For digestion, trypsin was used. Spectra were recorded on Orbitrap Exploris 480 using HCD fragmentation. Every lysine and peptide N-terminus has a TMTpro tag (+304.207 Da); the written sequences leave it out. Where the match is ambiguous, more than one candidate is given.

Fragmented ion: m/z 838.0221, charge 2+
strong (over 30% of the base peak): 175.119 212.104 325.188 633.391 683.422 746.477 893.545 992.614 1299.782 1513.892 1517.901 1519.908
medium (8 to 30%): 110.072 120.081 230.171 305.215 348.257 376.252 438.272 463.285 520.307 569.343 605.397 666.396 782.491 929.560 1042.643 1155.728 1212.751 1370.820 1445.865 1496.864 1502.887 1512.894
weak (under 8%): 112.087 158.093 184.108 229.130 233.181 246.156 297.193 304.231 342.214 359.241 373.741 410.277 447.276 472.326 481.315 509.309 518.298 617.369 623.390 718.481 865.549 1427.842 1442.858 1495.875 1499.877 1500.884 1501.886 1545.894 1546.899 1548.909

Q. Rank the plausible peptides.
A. ASGLLFVPNILAR
Confidence: near certain, 99%
Competing matches: none

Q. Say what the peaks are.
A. y6 at 683.422 | b5 at 746.477 | b6 at 893.545 | y12 at 1299.782 | b7 at 992.614 | y1 at 175.119 | internal-PN at 212.104 | internal-PNI at 325.188 | b4 at 633.391 | b1 at 376.252 | y8 at 929.560 | y9 at 1042.643 | y11 at 1212.751 | y6-NH3 at 666.396 | a1 at 348.257 | b3 at 520.307 | a4 at 605.397 | immonium F at 120.081 | whole tag at 305.215 | y7 at 782.491 | b2 at 463.285 | y5-NH3 at 569.343 | y10 at 1155.728 | internal-PNIL at 438.272 | y3 at 359.241 | a6 at 865.549 | y2 at 246.156 | y2-NH3 at 229.130 | y1-NH3 at 158.093 | y4 at 472.326 | y6++ at 342.214 | immonium R-NH3 at 112.087 | internal-PNILA at 509.309 | a5 at 718.481 | internal-PN-CO at 184.108

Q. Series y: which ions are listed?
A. y1, y2, y3, y4, y6, y7, y8, y9, y10, y11 and y12.